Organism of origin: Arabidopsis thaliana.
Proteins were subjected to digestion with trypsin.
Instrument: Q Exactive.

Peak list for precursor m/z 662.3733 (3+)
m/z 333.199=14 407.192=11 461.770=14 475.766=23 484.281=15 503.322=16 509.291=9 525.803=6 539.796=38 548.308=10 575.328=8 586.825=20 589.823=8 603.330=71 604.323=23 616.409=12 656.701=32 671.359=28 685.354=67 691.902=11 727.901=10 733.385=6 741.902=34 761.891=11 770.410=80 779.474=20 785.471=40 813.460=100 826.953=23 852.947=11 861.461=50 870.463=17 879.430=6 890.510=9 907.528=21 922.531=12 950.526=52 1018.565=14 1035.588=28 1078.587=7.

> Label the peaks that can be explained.
503.322 y(5); 616.409 y(6) +I; 779.474 y(7) +Y; 907.528 y(8) +Q; 1035.588 y(9) +Q; 586.825 y(10)^2 +H; 691.902 y(12)^2 +PL; 603.330 b(5); 813.460 b(7) +PL; 950.526 b(8) +H; 475.766 b(8)^2; 1078.587 b(9) +Q; 539.796 b(9)^2; 685.354 b(11)^2 +QY; 741.902 b(12)^2 +I; 770.410 b(13)^2 +G; 826.953 b(14)^2 +I; 870.463 b(15)^2 +S; 890.510 y(8)-17; 1018.565 y(9)-17; 509.291 y(9)-18^2; 733.385 b(12)-17^2; 761.891 b(13)-17^2; 861.461 b(15)-18^2; 785.471 a(7); 922.531 a(8); 656.701 parent-17^3; 604.323 int. PLHQQ

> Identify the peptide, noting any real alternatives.
SYRPVPLHQQYIGISVK (secure)

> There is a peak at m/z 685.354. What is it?
m/z 685.354: b(11)^2, the first 11 residues (SYRPVPLHQQY), charge 2+.

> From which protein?
DExH-box ATP-dependent RNA helicase DExH12 (BRR2A, Q9SYP1), residues 703 to 719; it is shared, with other genes numbering 3.

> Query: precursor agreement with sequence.
Against the calculated m/z of 662.3704, the error is +4.3 ppm.